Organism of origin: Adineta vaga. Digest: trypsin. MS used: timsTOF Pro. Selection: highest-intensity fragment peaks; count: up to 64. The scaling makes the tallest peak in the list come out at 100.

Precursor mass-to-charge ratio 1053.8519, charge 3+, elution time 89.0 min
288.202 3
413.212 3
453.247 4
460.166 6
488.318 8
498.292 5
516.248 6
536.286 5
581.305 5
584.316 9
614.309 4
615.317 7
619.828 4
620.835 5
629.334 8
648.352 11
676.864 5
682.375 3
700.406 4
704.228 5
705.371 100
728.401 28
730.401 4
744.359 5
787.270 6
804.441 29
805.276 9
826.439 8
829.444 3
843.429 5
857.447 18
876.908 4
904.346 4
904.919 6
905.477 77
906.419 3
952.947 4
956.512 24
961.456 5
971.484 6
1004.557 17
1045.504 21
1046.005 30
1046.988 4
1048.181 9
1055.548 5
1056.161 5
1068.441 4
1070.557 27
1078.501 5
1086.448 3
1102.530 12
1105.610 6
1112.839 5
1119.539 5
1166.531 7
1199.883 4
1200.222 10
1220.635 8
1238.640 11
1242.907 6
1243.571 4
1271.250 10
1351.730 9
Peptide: LVGLDMVEVNPAIGNHC[+47.9847]EDTVTVGC[+57.0215]SLIR - 80%
Observed mass: 3158.534 Da
Peaks accounted for: 288.202 is y2 | 488.318 is y4 | 648.352 is y5 | 705.371 is y6 | 804.441 is y7 | 905.477 is y8 | 453.247 is y8²⁺ | 1004.557 is y9 | 1105.610 is y10 | 1220.635 is y11 | 961.456 is y17²⁺ | 498.292 is b5 | 629.334 is b6 | 728.401 is b7 | 857.447 is b8 | 956.512 is b9 | 1070.557 is b10 | 1238.640 is b12 | 1351.730 is b13 | 1078.501 is b20²⁺ | 700.406 is a7 | 829.444 is a8 | 1048.181 is precursor-NH3³⁺